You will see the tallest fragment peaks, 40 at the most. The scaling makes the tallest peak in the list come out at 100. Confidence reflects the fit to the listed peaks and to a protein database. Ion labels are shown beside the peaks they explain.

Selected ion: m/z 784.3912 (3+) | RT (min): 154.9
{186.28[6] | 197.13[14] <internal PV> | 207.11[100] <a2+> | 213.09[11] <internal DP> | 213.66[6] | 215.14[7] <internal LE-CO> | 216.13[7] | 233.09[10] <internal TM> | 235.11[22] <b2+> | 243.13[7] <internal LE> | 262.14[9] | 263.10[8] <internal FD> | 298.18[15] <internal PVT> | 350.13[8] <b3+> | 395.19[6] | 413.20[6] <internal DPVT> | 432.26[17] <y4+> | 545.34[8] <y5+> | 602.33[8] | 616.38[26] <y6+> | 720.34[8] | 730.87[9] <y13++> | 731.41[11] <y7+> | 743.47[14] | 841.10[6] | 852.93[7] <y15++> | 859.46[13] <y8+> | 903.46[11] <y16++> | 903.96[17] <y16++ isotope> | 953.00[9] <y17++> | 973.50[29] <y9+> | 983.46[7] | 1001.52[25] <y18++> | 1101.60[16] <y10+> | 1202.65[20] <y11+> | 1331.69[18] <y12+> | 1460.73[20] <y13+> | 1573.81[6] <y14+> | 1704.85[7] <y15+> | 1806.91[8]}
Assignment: SFDPVTMLEETKNQDALGSLR
Probability correct: 0.99
Mods: none | Molecular formula: C100H163N27O36S | Calculated mass: 2350.1475 Da | Error: +1.8 ppm | Explained intensity: 85% | Protein: Esterase (CT1208, Q8KD47) | Protein positions: 259-279 | Residues the ladder does not order: S1-F2, G18-R21

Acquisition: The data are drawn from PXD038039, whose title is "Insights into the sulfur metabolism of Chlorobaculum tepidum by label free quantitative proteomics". Species sampled: Chlorobaculum tepidum TLS. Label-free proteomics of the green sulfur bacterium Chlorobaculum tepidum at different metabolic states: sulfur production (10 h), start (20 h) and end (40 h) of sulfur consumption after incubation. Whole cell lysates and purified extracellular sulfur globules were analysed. The digest was prepared with trypsin. The data were collected using HCD fragmentation.